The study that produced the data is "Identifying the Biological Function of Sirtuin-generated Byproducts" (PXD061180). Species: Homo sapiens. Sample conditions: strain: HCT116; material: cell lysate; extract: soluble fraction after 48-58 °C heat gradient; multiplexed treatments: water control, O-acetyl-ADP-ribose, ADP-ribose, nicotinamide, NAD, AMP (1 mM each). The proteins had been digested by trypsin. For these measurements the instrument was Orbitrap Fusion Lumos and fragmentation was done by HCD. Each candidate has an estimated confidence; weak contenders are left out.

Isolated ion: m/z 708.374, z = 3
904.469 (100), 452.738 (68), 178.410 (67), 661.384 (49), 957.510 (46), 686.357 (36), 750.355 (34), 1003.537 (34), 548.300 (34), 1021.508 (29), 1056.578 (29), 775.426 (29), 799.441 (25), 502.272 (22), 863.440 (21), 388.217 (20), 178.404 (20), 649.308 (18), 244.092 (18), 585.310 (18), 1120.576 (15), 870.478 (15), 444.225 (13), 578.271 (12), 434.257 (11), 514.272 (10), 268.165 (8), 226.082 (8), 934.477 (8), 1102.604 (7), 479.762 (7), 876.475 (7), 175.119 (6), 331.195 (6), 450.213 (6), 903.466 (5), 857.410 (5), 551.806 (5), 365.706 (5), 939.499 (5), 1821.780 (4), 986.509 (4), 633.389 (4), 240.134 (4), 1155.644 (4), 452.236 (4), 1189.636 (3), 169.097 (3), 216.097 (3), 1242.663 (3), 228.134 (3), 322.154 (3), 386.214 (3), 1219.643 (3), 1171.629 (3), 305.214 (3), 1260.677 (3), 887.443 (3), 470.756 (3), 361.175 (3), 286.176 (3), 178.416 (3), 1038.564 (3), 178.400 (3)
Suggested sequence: [+304.2071]-ENLNEVVSALTAQQM[+15.9949]R [very high]
PTMs: a TMTpro tag on the N-terminus and oxidation on M15
Formula: C82[13C]7H152N24[15N]2O31S
Share of listed intensity explained: 71%
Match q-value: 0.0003
Species: Homo sapiens
Residues the ladder does not order: none
Peak annotations:
* 175.119 = y1
* 216.097 = internal NE-CO
* 226.082 = internal NE-H2O
* 228.134 = internal NL
* 244.092 = internal NE
* 268.165 = internal VVS-H2O
* 286.176 = internal VVS
* 305.214 = cleaved tag
* 322.154 = y2
* 386.214 = y3-CH4SO
* 434.257 = b1
* 450.213 = y3
* 514.272 = y4-CH4SO
* 548.300 = b2
* 578.271 = y4
* 585.310 = y5-CH4SO
* 633.389 = a3
* 649.308 = y5
* 661.384 = b3
* 686.357 = y6-CH4SO
* 750.355 = y6
* 775.426 = b4
* 799.441 = y7-CH4SO
* 863.440 = y7
* 870.478 = y8-CH4SO
* 876.475 = a5
* 887.443 = b5-NH3
* 904.469 = b5
* 934.477 = y8
* 957.510 = y9-CH4SO
* 986.509 = b6-NH3
* 1003.537 = b6
* 1021.508 = y9
* 1056.578 = y10-CH4SO
* 1102.604 = b7
* 1120.576 = y10
* 1155.644 = y11-CH4SO
* 1171.629 = b8-H2O
* 1189.636 = b8
* 1219.643 = y11
* 1242.663 = b9-H2O
* 1260.677 = b9